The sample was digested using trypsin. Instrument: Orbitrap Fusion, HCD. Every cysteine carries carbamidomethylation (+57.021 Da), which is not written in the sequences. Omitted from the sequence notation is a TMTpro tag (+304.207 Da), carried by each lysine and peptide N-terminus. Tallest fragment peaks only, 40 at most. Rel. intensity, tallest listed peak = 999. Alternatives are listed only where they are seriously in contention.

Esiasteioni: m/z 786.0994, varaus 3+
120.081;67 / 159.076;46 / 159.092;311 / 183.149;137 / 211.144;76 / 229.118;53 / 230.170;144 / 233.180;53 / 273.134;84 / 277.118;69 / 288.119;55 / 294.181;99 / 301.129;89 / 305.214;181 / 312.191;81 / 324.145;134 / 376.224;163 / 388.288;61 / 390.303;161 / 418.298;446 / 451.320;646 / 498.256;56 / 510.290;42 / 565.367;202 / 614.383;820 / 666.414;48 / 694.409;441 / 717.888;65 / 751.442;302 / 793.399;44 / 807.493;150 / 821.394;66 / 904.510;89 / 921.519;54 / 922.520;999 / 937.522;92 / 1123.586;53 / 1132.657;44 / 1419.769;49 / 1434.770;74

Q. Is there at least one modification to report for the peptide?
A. Modifications to report: none.

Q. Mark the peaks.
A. 922.520 (b(5)), 614.383 (y(2)), 451.320 (y(1)), 418.298 (b(1)), 694.409 (b(3)), 159.092 (imm(W)), 751.442 (y(3)), 565.367 (b(2)), 305.214 (intact tag), 376.224 (y(3) 2+), 390.303 (a(1)), 807.493 (b(4)), 183.149 (int PL-CO), 324.145 (int WH), 294.181 (int PLT-H2O), 937.522 (y(4)), 301.129 (int HY), 904.510 (b(5)-H2O), 273.134 (int HY-CO), 312.191 (int PLT), 211.144 (int PL), 1434.770 (y(9)), 277.118 (int FE), 120.081 (imm(F)), 717.888 (y(9) 2+), 498.256 (int PLTGE), 288.119 (int TGE), 229.118 (int LD), 1123.586 (y(6)), 1419.769 (b(10)), 666.414 (a(3)), 159.076 (int TG), 1132.657 (b(7))

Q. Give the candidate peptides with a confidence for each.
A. LFELDPLTGEWHYK
Est. probability: 0.99

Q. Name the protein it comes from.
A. Oxysterol-binding protein (Osbpl8, A0A0G2JXN8), residues 752 to 765.